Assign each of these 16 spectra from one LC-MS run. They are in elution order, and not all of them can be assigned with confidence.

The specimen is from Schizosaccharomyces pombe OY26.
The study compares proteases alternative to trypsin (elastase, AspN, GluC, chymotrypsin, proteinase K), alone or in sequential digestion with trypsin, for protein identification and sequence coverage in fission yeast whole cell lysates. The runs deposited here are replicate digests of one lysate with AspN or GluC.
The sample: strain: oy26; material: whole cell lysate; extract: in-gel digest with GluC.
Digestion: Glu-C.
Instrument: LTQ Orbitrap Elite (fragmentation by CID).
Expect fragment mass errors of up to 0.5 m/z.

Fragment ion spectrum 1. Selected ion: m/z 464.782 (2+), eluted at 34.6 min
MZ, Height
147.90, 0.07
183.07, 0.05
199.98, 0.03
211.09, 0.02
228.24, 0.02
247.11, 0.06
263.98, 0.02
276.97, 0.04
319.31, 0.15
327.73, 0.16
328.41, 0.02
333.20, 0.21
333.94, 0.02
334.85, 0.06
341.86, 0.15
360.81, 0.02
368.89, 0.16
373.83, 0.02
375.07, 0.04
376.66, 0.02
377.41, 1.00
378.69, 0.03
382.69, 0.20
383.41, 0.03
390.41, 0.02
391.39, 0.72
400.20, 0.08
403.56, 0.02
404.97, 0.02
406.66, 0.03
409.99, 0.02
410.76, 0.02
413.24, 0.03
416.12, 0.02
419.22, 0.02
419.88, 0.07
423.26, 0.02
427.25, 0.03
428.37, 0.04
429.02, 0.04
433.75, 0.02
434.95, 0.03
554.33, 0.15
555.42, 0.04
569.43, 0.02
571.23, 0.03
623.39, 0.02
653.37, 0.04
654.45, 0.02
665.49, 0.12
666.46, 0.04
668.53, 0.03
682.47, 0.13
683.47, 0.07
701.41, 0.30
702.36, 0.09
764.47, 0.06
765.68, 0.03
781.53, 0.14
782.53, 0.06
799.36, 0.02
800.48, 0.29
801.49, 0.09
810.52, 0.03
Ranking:
* KVARNIVE, probable
Organism: Schizosaccharomyces pombe
Matched peaks:
b2-NH3 211.09
b2 228.24
y2 247.11
b6++ 341.86
b7++ 391.39
b5 569.43
b6-NH3 665.49
b6-NH3 13C 666.46
b6 682.47
y6 701.41
y6 13C 702.36
b7-NH3 764.47
b7 781.53
y7 800.48
y7 13C 801.49

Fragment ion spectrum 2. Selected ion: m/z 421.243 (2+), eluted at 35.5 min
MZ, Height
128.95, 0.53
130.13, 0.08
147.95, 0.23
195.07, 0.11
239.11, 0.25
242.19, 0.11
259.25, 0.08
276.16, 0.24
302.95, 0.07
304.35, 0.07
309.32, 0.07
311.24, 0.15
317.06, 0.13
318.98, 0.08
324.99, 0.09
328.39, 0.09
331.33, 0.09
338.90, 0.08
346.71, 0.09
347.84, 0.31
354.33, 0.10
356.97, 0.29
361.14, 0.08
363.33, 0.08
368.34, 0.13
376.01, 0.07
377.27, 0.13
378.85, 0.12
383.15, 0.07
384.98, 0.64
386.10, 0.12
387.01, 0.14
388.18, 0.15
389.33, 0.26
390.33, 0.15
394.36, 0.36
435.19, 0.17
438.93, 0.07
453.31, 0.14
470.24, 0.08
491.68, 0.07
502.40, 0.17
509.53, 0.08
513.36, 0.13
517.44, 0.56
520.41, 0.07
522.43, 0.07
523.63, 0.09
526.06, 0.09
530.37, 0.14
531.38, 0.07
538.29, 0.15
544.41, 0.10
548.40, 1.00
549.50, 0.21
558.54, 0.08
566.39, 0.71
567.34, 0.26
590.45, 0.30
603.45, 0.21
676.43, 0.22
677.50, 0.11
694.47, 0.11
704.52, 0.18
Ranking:
* HTTILKE, secure
Organism: Schizosaccharomyces pombe
Matched peaks:
b2 239.11
y2 276.16
b6++ 347.84
y3 389.33
b4 453.31
y4 502.40
b5-H2O 548.40
b5-H2O 13C 549.50
b5 566.39
b5 13C 567.34
y5 603.45
b6-H2O 676.43
b6 694.47
y6 704.52

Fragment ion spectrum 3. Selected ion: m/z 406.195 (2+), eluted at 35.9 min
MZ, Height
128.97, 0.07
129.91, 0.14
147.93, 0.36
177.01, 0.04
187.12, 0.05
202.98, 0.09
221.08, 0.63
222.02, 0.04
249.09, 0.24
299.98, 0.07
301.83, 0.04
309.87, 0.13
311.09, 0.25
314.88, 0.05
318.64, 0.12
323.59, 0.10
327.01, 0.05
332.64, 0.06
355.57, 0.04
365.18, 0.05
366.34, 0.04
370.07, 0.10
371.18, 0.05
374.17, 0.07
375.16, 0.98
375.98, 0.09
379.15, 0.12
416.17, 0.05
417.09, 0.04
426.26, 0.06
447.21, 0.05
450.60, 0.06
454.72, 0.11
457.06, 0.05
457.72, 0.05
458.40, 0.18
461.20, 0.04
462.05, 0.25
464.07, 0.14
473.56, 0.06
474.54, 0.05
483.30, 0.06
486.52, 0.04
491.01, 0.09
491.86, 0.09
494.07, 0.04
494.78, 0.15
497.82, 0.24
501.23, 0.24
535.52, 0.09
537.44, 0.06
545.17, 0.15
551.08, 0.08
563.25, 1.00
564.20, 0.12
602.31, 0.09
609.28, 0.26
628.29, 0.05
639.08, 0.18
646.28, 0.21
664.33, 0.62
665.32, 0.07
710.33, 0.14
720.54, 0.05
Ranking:
* TFKDATE, uncertain
* TFTNSIE, outside chance
Matched peaks for the leading candidate:
y1 147.93
a2 221.08
y2 or b2 249.09
b5-H2O or y5-H2O 545.17
y5 563.25
y5 13C 564.20
b6-H2O 646.28
b6 664.33
b6 13C 665.32
y6 710.33

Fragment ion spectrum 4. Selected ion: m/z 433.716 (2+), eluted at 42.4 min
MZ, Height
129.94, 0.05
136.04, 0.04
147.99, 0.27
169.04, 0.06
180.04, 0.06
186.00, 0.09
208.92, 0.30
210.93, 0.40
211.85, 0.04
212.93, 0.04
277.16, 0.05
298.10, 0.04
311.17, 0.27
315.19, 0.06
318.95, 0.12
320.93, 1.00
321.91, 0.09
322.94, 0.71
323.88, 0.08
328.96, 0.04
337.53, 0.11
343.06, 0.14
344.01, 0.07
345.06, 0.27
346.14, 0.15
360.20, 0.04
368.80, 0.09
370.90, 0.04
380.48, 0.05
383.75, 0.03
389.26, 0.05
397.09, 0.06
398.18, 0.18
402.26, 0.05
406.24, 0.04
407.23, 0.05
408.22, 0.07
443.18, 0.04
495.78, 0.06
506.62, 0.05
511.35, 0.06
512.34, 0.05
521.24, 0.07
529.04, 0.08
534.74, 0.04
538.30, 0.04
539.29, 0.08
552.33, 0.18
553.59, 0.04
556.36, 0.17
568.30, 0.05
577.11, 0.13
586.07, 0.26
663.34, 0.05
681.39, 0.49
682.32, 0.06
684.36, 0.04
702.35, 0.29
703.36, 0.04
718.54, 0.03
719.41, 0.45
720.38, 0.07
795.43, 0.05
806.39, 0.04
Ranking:
* ANEKLYE, probable
Organism: Schizosaccharomyces pombe
Matched peaks:
Imm-Y 136.04
y1 147.99
b2-NH3 169.04
b2 186.00
b3-NH3 298.10
y2 311.17
b3 315.19
y6++ 398.18
y3-H2O 406.24
b4 443.18
b5-H2O 538.30
b5-NH3 539.29
y4 552.33
b5 556.36
y5-H2O 663.34
y5 681.39
y5 13C 682.32
b6-NH3 702.35
b6-NH3 13C 703.36
b6 719.41
b6 13C 720.38
y6 795.43

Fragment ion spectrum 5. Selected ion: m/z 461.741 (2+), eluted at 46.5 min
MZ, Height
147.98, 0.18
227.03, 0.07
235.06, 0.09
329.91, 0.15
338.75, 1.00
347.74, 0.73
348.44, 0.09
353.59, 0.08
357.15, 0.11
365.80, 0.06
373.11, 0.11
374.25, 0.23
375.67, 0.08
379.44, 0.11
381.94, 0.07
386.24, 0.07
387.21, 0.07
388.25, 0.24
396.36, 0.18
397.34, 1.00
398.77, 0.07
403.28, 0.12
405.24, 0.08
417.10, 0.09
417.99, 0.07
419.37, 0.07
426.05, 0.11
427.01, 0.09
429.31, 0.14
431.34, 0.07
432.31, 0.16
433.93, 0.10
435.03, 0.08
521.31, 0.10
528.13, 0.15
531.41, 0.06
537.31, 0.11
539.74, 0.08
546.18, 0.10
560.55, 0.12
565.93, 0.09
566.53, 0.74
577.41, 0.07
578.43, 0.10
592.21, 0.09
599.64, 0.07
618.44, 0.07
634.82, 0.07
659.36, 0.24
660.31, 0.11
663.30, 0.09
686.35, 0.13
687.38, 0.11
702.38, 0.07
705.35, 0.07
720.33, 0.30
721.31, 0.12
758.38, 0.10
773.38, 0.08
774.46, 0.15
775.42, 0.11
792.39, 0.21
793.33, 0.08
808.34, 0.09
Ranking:
* (+42.01)-ASRYRVE, probable
Organism: Schizosaccharomyces pombe
Matched peaks:
y1 147.98
b5++ 338.75
b3 357.15
y3-NH3 386.24
y3 403.28
y6++ 405.24
y4 566.53
b5-NH3 659.36
b5-NH3 13C 660.31
y5-NH3 705.35
b6-NH3 758.38
y6-NH3 792.39
y6-NH3 13C 793.33

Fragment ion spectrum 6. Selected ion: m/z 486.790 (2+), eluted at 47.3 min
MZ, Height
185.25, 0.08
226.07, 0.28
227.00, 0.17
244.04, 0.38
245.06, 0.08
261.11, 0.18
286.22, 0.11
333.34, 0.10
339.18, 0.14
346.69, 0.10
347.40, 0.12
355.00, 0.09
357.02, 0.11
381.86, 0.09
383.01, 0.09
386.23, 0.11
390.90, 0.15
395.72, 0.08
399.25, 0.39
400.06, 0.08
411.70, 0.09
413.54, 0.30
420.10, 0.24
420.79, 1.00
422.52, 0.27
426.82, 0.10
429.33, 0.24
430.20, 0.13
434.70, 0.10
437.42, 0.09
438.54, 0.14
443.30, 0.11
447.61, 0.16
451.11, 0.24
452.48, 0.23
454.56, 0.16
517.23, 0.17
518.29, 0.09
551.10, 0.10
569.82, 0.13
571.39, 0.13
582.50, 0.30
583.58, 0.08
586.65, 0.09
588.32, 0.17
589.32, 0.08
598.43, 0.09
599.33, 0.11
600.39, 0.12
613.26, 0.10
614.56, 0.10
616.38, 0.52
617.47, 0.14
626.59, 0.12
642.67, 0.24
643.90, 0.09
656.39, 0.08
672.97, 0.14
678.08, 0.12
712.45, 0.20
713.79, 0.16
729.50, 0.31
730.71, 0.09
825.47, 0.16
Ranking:
* DKLIEIKN, favoured
* DQIKKVLE, outside chance
Matched peaks for the leading candidate:
b2-H2O 226.07
b2 244.04
y2 261.11
b3-H2O 339.18
b7++ 420.79
y7++ 429.33
b5 599.33
y5 616.38
y5 13C 617.47
b6 712.45
y6 729.50

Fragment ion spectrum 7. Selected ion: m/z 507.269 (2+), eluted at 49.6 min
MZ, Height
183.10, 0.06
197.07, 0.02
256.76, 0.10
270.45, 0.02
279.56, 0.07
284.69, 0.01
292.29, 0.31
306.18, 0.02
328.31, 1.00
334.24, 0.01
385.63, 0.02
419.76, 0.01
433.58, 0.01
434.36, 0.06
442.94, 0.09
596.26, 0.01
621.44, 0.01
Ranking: unassigned

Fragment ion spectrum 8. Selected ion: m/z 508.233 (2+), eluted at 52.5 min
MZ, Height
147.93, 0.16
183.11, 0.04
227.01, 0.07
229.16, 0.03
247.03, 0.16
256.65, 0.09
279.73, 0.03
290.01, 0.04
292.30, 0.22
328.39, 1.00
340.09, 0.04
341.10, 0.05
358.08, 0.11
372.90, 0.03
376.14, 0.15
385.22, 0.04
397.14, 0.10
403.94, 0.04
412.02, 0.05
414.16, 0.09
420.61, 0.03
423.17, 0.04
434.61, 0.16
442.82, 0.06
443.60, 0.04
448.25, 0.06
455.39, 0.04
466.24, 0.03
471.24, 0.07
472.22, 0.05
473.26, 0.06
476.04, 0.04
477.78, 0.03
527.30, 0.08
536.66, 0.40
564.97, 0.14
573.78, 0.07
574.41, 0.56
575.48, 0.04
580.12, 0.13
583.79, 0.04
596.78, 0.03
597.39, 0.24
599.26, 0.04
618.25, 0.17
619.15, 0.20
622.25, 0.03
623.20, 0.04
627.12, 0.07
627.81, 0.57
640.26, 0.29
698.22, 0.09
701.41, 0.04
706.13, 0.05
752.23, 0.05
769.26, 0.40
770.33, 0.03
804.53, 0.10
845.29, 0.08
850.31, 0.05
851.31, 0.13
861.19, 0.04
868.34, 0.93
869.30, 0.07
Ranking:
* VAPENEEVE, probable
Organism: Schizosaccharomyces pombe
Matched peaks:
y1 147.93
y2 247.03
y3-H2O 358.08
y3 376.14
b4 397.14
y5 619.15
b6-H2O 622.25
b6-NH3 623.20
b6 640.26
b7-NH3 752.23
b7 769.26
b7 13C 770.33
y7 845.29
b8-H2O 850.31
b8-NH3 851.31
b8 868.34
b8 13C 869.30

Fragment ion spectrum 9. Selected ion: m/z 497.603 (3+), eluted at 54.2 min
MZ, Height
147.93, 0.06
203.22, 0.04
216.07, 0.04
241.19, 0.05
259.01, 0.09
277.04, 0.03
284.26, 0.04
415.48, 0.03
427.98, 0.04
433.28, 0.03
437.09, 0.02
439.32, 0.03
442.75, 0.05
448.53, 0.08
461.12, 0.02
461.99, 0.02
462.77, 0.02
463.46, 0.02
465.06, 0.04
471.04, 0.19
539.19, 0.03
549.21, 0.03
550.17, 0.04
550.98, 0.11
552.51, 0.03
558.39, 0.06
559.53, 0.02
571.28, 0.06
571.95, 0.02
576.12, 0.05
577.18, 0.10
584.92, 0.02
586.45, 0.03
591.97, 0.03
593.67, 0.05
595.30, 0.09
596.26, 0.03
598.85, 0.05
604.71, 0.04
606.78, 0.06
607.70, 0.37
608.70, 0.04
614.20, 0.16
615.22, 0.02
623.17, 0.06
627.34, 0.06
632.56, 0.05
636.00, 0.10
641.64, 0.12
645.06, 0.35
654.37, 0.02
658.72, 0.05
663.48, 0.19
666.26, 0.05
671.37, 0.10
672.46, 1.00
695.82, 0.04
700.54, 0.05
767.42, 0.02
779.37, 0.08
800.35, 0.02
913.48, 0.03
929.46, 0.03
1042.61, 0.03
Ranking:
* TTVLTKKDVEVEE, probable
Organism: Schizosaccharomyces pombe
Matched peaks:
y1 147.93
b2 203.22
y2-H2O or b5++ 259.01
y2 277.04
b3-H2O 284.26
b10++ 558.39
y10++ 595.30
b11++ 607.70
y11-H2O++ 636.00
y11++ 645.06
b12-H2O++ 663.48
b12++ 672.46

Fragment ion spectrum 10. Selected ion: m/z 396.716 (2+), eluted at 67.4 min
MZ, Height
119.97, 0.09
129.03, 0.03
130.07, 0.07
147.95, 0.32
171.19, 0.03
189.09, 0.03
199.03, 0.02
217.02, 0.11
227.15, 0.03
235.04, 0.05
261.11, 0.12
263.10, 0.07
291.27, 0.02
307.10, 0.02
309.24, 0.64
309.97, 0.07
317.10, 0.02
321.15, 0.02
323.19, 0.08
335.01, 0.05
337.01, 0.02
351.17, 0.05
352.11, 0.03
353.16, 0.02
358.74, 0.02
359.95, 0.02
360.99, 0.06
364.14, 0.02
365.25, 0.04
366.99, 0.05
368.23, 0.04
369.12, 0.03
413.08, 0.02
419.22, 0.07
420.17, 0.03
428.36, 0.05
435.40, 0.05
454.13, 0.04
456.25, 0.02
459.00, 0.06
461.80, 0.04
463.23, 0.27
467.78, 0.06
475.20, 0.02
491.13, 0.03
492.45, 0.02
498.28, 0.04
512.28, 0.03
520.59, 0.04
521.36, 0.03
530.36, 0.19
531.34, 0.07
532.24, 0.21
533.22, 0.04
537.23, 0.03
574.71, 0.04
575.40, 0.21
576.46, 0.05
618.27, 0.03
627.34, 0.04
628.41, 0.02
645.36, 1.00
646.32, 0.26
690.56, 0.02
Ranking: none found

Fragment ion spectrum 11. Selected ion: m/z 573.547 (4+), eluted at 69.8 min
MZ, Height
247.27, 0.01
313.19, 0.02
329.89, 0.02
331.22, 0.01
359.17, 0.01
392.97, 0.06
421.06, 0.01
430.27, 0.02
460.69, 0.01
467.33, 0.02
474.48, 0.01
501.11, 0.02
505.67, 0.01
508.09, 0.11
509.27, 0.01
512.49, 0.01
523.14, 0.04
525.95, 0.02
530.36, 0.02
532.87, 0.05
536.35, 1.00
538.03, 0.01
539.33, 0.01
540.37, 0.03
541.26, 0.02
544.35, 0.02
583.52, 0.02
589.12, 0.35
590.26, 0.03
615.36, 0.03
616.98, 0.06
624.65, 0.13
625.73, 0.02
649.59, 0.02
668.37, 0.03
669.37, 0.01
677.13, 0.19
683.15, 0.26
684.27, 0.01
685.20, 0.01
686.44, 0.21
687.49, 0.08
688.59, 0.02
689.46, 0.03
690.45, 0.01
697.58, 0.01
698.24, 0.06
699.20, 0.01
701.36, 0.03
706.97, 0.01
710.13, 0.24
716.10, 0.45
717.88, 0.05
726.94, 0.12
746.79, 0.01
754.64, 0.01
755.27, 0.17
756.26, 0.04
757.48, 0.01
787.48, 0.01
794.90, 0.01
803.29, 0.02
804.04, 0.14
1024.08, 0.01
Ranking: no confident match

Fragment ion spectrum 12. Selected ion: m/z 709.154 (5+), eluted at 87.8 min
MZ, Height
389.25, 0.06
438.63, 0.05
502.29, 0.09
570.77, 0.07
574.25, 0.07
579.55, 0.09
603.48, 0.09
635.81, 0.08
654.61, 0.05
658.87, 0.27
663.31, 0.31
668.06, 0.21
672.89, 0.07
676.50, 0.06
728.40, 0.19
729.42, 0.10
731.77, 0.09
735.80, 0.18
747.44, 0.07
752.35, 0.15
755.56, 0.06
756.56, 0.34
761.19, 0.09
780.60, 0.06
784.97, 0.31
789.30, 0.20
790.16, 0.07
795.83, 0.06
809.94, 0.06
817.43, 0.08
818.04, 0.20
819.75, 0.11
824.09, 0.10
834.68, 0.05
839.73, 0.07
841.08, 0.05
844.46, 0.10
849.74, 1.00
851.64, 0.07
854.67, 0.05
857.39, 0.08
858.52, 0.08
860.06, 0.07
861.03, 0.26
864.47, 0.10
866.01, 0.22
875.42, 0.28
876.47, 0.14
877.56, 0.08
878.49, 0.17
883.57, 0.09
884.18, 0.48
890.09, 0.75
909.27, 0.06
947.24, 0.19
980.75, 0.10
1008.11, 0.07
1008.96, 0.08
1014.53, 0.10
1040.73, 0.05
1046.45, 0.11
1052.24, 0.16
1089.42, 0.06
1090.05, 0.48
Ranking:
* DGLKSGIGFPTGVSLNHC(+57.02)AAHYTPNAGDTTILKE, probable
Organism: Schizosaccharomyces pombe
Matched peaks:
y3 389.25
y4 502.29
y5 603.48
b14++ 658.87
b8 728.40
b8 13C 729.42
b17++ 841.08
b9-H2O or y24+++ 857.39
b25+++ 866.01
b9 875.42
y8 876.47
y8 13C 877.56
b29+++ 980.75
y29+++ or b30+++ 1014.53

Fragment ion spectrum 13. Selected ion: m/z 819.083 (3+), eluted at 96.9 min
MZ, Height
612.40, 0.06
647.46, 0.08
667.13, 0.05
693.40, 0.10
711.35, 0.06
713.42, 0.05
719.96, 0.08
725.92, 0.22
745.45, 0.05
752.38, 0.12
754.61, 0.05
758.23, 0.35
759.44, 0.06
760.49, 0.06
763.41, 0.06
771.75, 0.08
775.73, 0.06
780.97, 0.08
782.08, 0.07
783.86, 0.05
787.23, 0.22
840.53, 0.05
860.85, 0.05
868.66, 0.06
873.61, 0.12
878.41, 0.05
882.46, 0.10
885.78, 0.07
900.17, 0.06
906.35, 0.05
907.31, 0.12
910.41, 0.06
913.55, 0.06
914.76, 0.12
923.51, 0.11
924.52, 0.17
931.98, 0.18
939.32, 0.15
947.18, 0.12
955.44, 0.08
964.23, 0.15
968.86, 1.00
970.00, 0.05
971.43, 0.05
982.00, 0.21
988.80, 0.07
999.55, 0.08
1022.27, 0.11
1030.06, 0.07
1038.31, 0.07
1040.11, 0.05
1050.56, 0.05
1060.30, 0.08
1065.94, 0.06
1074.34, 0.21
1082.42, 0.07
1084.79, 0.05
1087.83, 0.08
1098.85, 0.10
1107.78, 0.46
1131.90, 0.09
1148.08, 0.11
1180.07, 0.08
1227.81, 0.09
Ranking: no confident match

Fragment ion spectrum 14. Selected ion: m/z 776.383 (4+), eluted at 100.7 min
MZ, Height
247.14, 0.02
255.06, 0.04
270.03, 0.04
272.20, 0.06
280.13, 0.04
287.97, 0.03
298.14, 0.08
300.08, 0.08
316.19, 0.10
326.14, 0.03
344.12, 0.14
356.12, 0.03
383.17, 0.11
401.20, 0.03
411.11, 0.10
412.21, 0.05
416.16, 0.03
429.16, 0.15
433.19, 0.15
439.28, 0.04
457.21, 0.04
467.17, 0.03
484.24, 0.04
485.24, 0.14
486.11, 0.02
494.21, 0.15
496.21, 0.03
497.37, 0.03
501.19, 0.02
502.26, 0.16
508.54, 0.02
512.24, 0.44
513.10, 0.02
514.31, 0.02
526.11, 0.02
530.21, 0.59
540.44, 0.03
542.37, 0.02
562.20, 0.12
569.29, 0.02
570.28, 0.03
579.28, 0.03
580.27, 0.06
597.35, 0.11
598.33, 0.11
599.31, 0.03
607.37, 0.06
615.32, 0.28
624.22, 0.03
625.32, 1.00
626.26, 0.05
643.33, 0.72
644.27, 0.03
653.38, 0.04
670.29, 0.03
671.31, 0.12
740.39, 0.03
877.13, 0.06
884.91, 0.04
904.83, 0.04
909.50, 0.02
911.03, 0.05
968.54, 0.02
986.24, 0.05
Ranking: none found

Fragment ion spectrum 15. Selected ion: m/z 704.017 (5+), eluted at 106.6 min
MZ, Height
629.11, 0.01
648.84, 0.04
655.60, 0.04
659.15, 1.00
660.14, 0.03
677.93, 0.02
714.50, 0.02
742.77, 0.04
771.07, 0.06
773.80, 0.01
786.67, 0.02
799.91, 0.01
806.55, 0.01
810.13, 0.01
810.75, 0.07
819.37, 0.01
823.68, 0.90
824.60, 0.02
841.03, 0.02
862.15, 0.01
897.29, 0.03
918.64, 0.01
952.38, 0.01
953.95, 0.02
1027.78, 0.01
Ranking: unidentified

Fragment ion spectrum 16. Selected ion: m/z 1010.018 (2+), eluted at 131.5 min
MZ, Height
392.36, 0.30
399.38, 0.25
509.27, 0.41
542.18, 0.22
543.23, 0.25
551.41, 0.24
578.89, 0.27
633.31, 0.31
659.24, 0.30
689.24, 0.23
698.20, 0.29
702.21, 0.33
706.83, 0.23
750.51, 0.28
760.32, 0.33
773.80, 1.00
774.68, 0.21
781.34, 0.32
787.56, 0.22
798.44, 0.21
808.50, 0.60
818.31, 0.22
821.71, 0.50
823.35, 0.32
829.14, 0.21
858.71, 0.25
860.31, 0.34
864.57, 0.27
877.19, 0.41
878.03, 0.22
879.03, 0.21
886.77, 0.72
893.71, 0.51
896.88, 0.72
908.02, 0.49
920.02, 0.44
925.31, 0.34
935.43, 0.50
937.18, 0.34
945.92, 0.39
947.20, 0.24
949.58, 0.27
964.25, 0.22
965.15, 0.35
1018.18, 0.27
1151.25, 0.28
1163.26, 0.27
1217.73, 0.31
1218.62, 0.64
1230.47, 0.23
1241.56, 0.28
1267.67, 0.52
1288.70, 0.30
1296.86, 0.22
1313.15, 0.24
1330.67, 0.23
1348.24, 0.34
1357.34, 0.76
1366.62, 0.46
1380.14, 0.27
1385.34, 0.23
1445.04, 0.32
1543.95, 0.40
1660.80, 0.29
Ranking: no peptide assigned